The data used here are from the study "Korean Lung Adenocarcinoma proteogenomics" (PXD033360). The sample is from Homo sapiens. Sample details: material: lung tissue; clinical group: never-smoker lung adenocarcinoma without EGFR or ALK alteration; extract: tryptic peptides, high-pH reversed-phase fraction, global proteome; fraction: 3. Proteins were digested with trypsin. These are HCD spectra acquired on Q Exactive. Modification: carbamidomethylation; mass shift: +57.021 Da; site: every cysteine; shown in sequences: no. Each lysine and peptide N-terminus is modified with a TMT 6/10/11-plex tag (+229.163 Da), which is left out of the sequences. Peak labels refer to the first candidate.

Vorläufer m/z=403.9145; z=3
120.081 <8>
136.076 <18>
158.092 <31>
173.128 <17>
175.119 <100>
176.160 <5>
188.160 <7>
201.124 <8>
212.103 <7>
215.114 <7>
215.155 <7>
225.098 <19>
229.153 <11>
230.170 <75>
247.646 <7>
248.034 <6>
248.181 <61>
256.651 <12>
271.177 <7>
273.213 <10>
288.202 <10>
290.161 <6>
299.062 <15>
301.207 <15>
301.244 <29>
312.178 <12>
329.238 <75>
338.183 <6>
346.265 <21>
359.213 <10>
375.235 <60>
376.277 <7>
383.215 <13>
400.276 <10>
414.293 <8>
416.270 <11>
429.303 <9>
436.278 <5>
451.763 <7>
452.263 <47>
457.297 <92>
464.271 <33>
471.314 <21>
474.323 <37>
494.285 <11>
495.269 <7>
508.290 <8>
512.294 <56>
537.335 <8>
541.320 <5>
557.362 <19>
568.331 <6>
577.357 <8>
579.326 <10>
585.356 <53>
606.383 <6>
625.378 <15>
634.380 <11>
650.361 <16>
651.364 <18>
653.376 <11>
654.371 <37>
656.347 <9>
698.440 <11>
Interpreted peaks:
* 175.119 = y1 +R
* 288.202 = y2 +L
* 375.235 = y3 +S
* 512.294 = y4 +H
* 256.651 = y4^2+
* 625.378 = y5 +L
* 329.238 = b1 +V
* 457.297 = b2 +Q
* 585.356 = b3 +Q
* 698.440 = b4 +L
* 158.092 = y1-NH3
* 271.177 = y2-NH3
* 494.285 = y4-H2O
* 495.269 = y4-NH3
* 247.646 = y4-H2O^2+
* 568.331 = b3-NH3
* 301.244 = a1
* 429.303 = a2
* 557.362 = a3
* 173.128 = internal-SL-CO
* 201.124 = internal-SL
* 225.098 = internal-HS
* 338.183 = internal-LHS
* 230.170 = whole tag
Leading candidate: VQQLHSLR (0.99)
Mods: only the fixed ones
Chemical formula: C50[13C]4H93N16[15N]O14
Error: +2.0 ppm
Matched intensity: 56%
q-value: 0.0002
Protein match: Pleckstrin-2 (PLEK2, Q9NYT0)
Residues: 111-118
Protein's organism: Homo sapiens
Neutral mass: 1208.722 Da
Residues whose order the peaks leave open: none